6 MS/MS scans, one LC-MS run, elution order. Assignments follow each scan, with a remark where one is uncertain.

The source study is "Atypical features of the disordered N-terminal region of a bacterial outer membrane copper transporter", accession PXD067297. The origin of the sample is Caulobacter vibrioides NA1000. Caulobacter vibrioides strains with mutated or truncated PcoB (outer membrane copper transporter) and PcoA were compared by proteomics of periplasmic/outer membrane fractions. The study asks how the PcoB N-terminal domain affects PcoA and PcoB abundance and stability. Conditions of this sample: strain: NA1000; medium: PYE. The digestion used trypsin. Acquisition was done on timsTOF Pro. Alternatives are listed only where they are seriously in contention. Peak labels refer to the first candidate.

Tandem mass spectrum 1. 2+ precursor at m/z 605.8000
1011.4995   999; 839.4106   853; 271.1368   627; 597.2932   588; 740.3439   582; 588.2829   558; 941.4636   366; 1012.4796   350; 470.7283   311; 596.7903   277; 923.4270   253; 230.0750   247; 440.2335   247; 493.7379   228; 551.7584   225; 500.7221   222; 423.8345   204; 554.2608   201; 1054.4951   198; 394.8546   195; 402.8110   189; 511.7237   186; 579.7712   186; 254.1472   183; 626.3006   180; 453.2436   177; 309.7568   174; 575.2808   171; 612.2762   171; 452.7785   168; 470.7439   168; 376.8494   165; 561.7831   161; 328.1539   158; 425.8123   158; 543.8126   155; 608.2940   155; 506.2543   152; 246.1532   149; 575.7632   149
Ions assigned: 246.1532 is y2 +AR, 440.2335 is y3 +H[+57.0215], 740.3439 is y6 +DNA, 839.4106 is y7 +V, 470.7283 is y8(2+) +T, 1011.4995 is y9 +A, 506.2543 is y9(2+), 271.1368 is b3 +AQA, 608.2940 is y5-17, 923.4270 is y8-17, 453.2436 is b5-18, 596.7903 is parent-18(2+), 597.2932 is parent-17(2+), 230.0750 is int. DN
Leading candidate: AQATVDNAH[+57.0215]AR
Certainty: favoured

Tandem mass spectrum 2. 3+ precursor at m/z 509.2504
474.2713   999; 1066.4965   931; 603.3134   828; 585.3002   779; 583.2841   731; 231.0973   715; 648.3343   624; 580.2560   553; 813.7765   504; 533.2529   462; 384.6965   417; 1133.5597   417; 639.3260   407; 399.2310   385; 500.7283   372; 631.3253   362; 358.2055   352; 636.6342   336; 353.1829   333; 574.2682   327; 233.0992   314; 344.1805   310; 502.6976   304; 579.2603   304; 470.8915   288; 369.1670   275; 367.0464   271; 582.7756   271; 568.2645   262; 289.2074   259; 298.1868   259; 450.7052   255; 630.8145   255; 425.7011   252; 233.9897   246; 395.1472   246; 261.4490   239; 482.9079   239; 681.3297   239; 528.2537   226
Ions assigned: none
Leading candidate: unidentified

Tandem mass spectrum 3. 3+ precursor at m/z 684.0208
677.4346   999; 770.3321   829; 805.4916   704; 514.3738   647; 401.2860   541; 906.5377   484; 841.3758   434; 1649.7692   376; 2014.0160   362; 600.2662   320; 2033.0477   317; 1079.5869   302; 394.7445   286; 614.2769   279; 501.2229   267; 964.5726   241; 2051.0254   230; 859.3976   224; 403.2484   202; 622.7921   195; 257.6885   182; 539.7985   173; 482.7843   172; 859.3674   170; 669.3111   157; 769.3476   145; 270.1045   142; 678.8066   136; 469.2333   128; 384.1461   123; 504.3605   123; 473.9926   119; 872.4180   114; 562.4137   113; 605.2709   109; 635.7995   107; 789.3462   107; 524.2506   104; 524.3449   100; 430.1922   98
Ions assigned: 401.2860 is y3 +LIR, 514.3738 is y4 +I, 257.6885 is y4(2+), 677.4346 is y5 +Y, 805.4916 is y6 +Q, 403.2484 is y6(2+), 906.5377 is y7 +T, 539.7985 is y9(2+) +DG, 859.3674 is b9, 430.1922 is b9(2+), 1649.7692 is b16, 270.1045 is b3-18, 469.2333 is b5-18, 770.3321 is b8-18, 841.3758 is b9-18, 614.2769 is b13-18(2+)
Leading candidate: ESAAKN[+0.9840]GEALDGTQYILIR
Certainty: favoured

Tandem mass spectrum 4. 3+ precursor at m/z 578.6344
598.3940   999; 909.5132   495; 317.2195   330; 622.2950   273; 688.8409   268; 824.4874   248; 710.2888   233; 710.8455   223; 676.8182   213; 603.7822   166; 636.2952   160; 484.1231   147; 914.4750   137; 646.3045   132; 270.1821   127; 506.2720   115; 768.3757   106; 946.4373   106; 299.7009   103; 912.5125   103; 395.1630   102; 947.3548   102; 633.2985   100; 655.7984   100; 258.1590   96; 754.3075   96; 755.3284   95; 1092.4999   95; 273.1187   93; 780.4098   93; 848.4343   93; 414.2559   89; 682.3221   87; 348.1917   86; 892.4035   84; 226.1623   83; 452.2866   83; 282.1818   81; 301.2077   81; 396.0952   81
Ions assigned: 317.2195 is y3 +VAK, 598.3940 is y6 +PLA, 299.7009 is y6(2+), 824.4874 is y8 +PE, 270.1821 is b3 +GVL, 892.4035 is b9-18, 282.1818 is int. PLA, 452.2866 is int. PLAVA
Leading candidate: GVLITTDADPEPLAVAK, carrying an aluminium ion in place of three protons (+23.958 Da) at an undetermined site
Certainty: uncertain

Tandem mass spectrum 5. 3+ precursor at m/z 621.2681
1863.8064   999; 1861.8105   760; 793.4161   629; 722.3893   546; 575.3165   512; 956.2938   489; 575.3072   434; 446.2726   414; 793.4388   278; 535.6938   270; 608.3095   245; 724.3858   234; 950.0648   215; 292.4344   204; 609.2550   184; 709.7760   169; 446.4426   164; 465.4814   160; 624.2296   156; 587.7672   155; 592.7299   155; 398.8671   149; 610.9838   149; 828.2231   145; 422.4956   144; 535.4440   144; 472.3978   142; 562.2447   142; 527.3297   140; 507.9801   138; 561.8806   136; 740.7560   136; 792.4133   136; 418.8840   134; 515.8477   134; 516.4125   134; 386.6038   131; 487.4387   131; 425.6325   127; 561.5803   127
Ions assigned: 446.2726 is y4, 575.3165 is y5 +E, 722.3893 is y6 +F, 793.4161 is y7 +A, 956.2938 is b8
Leading candidate: YHDVDSSVLAFEIASR plus an iron(III) ion in place of three protons (+52.911 Da), site not determined
Certainty: uncertain

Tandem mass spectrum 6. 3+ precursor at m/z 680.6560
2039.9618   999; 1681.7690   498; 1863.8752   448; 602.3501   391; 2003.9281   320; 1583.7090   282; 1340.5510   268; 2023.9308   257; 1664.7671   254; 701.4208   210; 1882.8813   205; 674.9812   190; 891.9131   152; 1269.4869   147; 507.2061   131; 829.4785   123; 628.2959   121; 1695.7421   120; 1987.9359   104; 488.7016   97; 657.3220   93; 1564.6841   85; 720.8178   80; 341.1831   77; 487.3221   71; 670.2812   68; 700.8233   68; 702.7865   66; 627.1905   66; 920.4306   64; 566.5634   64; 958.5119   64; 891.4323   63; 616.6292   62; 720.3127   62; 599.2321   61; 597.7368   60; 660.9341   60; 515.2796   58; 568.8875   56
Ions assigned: 487.3221 is y5, 602.3501 is y6 +D, 701.4208 is y7 +V, 829.4785 is y8 +Q, 958.5119 is y9 +E, 515.2796 is y10(2+) +A, 1681.7690 is y16, 1564.6841 is y15-18, 1664.7671 is y16-17, 1863.8752 is y18-18, 341.1831 is b4-18, 674.9812 is parent-17(3+)
Leading candidate: ASTVVANLSDAEQVDGLVAK and an iron(III) ion in place of three protons (+52.911 Da), position not fixed by the fragments
Certainty: uncertain